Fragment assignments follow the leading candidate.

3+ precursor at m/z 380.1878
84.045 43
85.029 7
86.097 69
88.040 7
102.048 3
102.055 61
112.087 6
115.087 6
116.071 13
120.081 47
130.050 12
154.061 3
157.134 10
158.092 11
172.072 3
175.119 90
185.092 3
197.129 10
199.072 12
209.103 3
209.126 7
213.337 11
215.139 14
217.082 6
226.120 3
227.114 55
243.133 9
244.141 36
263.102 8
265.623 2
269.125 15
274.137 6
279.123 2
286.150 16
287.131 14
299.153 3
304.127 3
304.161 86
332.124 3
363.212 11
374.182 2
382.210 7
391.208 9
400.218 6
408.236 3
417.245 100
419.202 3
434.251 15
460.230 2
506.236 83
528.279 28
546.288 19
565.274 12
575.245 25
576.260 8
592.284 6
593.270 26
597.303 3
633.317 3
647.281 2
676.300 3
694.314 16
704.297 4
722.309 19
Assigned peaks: 175.119 [y1 +R] | 304.161 [y2 +E] | 417.245 [y3 +L] | 209.126 [y3²⁺] | 546.288 [y4 +E] | 633.317 [y5 +S] | 244.141 [b2 +SR] | 391.208 [b3 +F] | 506.236 [b4 +D] | 593.270 [b5 +S] | 722.309 [b6 +E] | 158.092 [y1-NH3] | 286.150 [y2-H2O] | 287.131 [y2-NH3] | 400.218 [y3-NH3] | 528.279 [y4-H2O] | 227.114 [b2-NH3] | 704.297 [b6-H2O] | 363.212 [a3] | 565.274 [a5] | 694.314 [a6] | 374.182 [precursor-H2O³⁺] | 199.072 [internal-SE-H2O] | 215.139 [internal-EL-CO] | 217.082 [internal-SE] | 243.133 [internal-EL] | 263.102 [internal-FD] | 419.202 [internal-RFD] | 84.045 [immonium E-H2O] | 86.097 [immonium L/I] | 88.040 [immonium D] | 102.055 [immonium E] | 112.087 [immonium R-NH3] | 120.081 [immonium F]
Shortlist: {"SRFDSELER": "very strong, 99%"}
Modifications: none; Theoretical neutral mass: 1137.5415 Da; Error: +0.1 ppm; Explained intensity: 83%; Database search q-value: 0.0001; Taxon: Dreissena polymorpha; Precursor neutral mass: 1137.542 Da

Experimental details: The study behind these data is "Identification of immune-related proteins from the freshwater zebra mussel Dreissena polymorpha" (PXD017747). Sample organism: Dreissena polymorpha. The enzyme used for digestion was trypsin. MS instrument: Q Exactive HF.